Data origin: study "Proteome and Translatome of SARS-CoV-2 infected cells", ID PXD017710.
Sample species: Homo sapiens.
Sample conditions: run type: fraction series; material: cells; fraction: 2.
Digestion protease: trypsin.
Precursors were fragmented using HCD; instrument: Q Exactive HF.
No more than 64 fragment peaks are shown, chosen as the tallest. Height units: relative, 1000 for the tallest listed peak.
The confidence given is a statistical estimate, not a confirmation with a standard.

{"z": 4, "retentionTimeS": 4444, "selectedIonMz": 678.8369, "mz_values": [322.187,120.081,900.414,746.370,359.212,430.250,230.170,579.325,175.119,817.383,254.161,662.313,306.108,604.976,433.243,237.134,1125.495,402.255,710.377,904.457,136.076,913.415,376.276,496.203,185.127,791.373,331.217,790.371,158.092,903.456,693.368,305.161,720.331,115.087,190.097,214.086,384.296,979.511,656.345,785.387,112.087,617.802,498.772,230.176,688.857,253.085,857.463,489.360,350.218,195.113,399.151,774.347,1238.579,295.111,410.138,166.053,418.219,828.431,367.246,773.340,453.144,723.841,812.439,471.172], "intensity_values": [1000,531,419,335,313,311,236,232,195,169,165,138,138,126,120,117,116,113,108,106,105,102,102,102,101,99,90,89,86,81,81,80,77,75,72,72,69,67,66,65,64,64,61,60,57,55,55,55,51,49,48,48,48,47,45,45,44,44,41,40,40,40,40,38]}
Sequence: [+229.1629]-EAPEEDPRLPDNFRPPGEDFR [99%]
PTMs: a TMT 6/10/11-plex tag on the N-terminus
Chemical formula: C116[13C]4H179N32[15N]O39
Calculated mass: 2711.3142 Da
Matched intensity: 62%
Bonds covered: 11 of 20
Taxon: Homo sapiens
Stretches of unproven order: P3-E4, P7-L9, P10-D11, N12-R14, P16-D19
Labelled peaks: 175.12 (y1) | 322.19 (y2) | 720.33 (y6) | 817.38 (y7) | 617.80 (y10^2+) | 723.84 (y12^2+) | 604.98 (y15^3+) | 359.21 (b1) | 430.25 (b2) | 656.35 (b4) | 785.39 (b5) | 900.41 (b6) | 158.09 (y1-NH3) | 305.16 (y2-NH3) | 331.22 (a1) | 402.26 (a2) | 195.11 (internal-PP) | 254.16 (internal-PR) | 367.25 (internal-PRL) | 399.15 (internal-PGED) | 418.22 (internal-NFR) | 471.17 (internal-PEED) | 496.20 (internal-PPGED) | 579.33 (internal-PRLPD) | 693.37 (internal-PRLPDN) | 112.09 (imm. R-NH3) | 120.08 (imm. F) | 230.17 (intact tag)